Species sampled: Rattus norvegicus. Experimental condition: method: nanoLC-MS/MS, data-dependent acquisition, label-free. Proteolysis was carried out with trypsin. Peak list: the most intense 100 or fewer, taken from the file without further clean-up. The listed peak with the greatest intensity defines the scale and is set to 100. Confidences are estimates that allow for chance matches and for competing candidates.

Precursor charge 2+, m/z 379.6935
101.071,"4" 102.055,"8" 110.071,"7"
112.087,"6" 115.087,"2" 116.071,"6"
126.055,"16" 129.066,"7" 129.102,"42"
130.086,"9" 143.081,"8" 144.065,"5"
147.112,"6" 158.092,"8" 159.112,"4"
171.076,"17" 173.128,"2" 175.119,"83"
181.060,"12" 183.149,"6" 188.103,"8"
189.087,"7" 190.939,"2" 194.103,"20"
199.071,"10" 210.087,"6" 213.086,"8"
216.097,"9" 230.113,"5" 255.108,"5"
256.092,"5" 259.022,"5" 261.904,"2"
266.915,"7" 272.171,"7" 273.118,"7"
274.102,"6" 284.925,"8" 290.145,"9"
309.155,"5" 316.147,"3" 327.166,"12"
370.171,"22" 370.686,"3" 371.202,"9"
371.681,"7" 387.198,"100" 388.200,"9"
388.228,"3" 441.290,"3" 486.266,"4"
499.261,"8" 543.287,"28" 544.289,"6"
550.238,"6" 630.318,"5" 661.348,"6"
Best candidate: QSGVPDR
P(correct): 0.99
Runners-up: none
Monoisotopic mass: 757.3719 Da
Precursor mass error: +0.8 ppm
Matched intensity: 54%
Source protein: Ig-like domain-containing protein (AABR07060872.1, F1M229)
Position in protein: 75-81
Protein's organism: Rattus norvegicus
Order not fixed by the main ion series: none
Assigned peaks: 101.071 [a1], 112.087 [imm(R-NH3)], 158.092 [y1-NH3], 175.119 [y1], 188.103 [a2], 199.071 [b2-NH3], 213.086 [internal-PD], 216.097 [b2], 255.108 [b3-H2O], 256.092 [b3-NH3], 273.118 [b3], 290.145 [y2], 370.171 [y3-NH3], 370.686 [p-H2O^2], 387.198 [y3], 388.200 [y3 13C], 486.266 [y4], 543.287 [y5], 544.289 [y5 13C], 630.318 [y6]